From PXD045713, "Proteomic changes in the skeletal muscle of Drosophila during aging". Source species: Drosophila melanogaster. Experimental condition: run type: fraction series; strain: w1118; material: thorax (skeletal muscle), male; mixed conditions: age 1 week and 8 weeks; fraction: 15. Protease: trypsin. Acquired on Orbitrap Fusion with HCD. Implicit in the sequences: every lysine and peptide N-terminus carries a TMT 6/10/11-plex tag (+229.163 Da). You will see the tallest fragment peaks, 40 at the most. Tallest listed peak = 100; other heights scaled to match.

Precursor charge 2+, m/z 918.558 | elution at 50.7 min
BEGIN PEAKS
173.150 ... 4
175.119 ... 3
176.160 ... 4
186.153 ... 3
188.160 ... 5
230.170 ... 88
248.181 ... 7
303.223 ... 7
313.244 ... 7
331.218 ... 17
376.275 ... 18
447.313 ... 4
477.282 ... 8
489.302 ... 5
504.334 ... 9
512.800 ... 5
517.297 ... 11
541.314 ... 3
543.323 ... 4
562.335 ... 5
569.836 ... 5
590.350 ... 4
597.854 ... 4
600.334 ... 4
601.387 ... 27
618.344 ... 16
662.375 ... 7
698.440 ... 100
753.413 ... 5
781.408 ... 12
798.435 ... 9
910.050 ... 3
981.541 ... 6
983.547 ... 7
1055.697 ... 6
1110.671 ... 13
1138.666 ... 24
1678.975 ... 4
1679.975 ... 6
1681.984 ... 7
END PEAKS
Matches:
#1 TWTYKPPGAK: confident
Formula: C79[13C]12H141N16[15N]3O20
Calculated mass: 1835.0914 Da
Share of listed intensity explained: 77%
Cleavages seen: 9 of 9
Source protein: Aldehyde oxidase 1 (AOX1, Q9VF53)
Taxon: Drosophila melanogaster
Neutral mass: 1835.101 Da
Order not shown by the fragments: none
Ion assignments: tag ion at 230.170 | a1 at 303.223 | b1 at 331.218 | y1 at 376.275 | y2 at 447.313 | a2 at 489.302 | y3 at 504.334 | b2 at 517.297 | b5++ at 569.836 | a3 at 590.350 | b3-H2O at 600.334 | y4 at 601.387 | b3 at 618.344 | y5 at 698.440 | a4 at 753.413 | b4 at 781.408 | y6 at 1055.697 | a5 at 1110.671 | b5 at 1138.666